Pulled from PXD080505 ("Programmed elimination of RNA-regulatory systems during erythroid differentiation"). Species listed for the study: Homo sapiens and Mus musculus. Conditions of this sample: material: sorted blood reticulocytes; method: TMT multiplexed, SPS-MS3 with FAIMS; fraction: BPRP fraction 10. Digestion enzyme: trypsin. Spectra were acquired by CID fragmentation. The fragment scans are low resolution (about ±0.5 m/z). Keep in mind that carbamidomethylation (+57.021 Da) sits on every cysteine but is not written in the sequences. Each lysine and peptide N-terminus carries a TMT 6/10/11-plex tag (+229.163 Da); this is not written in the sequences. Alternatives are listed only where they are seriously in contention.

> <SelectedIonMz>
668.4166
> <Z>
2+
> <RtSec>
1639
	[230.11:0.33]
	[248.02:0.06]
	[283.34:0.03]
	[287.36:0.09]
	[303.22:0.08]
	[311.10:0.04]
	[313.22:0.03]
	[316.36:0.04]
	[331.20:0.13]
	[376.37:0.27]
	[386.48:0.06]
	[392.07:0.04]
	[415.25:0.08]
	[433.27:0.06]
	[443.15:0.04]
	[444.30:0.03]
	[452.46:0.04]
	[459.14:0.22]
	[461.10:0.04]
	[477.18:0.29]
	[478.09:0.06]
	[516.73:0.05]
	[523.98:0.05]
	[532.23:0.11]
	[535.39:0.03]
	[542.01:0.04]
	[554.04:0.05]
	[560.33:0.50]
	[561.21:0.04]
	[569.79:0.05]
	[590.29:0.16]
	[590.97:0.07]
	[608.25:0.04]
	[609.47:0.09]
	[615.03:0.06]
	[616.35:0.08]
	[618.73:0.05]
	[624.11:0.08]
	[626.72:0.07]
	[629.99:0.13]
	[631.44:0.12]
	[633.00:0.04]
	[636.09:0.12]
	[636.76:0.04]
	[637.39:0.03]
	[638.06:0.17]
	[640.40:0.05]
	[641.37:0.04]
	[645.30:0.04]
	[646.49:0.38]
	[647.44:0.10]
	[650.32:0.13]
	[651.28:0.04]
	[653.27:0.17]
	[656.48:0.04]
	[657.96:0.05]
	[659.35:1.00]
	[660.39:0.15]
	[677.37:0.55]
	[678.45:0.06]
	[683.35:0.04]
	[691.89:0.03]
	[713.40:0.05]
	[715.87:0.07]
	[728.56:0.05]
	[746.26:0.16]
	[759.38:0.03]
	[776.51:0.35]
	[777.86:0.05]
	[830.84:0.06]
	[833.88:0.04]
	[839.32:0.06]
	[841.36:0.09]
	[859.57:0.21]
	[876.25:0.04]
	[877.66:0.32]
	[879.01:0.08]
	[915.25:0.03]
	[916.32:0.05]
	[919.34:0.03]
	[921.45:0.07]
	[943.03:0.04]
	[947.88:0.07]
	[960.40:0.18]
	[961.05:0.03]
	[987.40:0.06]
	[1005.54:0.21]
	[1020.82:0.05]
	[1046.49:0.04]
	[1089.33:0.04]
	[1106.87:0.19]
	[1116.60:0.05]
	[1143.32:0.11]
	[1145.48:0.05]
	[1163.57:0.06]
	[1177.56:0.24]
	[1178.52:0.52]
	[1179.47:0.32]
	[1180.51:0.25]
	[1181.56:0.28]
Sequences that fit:
- TQTVSLTK, probability 0.99
PTMs: only the fixed ones
Monoisotopic mass: 1334.8175 Da
Precursor mass error: +0.8 ppm
Matched intensity: 34%
Neutral mass: 1334.819 Da
Fragment matches: 376.37 y1, 477.18 y2, 590.29 y3, 677.37 y4, 776.51 y5, 877.66 y6, 1005.54 y7, 331.20 b1, 459.14 b2, 560.33 b3, 746.26 b5, 960.40 b7, 841.36 b6-H2O, 303.22 a1, 532.23 a3, 859.57 b6 or y6-H2O, 478.09 y2 isotope, 561.21 b3 isotope, 678.45 y4 isotope